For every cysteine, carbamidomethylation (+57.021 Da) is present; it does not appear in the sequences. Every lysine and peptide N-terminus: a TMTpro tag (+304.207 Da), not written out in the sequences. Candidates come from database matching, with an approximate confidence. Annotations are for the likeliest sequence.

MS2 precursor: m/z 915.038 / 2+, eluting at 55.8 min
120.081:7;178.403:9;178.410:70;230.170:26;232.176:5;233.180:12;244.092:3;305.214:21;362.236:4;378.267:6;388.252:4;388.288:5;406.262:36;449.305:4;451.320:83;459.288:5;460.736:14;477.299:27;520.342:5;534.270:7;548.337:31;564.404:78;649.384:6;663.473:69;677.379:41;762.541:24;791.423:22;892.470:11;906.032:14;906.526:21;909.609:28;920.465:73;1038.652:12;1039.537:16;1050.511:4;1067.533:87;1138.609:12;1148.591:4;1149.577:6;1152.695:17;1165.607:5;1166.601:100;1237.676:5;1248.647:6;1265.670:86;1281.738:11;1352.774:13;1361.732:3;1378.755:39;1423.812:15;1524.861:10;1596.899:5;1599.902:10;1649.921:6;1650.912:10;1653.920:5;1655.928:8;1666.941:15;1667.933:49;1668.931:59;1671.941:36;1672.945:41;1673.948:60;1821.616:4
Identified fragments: 120.081: imm F, 244.092: internal-EN, 305.214: whole tag, 378.267: a1, 406.262: b1, 449.305: a2, 451.320: y1, 459.288: b2-H2O, 477.299: b2, 520.342: a3, 548.337: b3, 564.404: y2, 649.384: a4, 663.473: y3, 677.379: b4, 762.541: y4, 791.423: b5, 892.470: a6, 906.032: parent-H2O++, 906.526: parent-NH3++, 909.609: y5, 920.465: b6, 1038.652: y6, 1039.537: a7, 1050.511: b7-NH3, 1067.533: b7, 1138.609: a8, 1148.591: b8-H2O, 1149.577: b8-NH3, 1152.695: y7, 1166.601: b8, 1237.676: a9, 1248.647: b9-NH3, 1265.670: b9, 1281.738: y8, 1352.774: y9, 1361.732: b10-NH3, 1378.755: b10, 1423.812: y10
Peptide candidates:
1. TAAENEFVVLK (prob. 0.99)
Formula: C71[13C]14H139N15[15N]4O24
Calculated monoisotopic mass: 1828.0591 Da
Matched intensity: 69%
Bonds covered: 10 of 10
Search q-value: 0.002
Observed mass: 1828.061 Da

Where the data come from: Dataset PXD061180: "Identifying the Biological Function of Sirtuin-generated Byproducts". Organism of origin: Homo sapiens. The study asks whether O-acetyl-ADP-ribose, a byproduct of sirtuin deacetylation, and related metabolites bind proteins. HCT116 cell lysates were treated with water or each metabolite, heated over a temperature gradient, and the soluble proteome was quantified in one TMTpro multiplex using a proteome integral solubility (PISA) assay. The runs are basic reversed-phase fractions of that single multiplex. Experimental condition: strain: HCT116; material: cell lysate; extract: soluble fraction after 48-58 °C heat gradient; multiplexed treatments: water control, O-acetyl-ADP-ribose, ADP-ribose, nicotinamide, NAD, AMP (1 mM each). Digested with trypsin. Fragmentation was carried out by HCD, with Orbitrap Fusion Lumos as the instrument.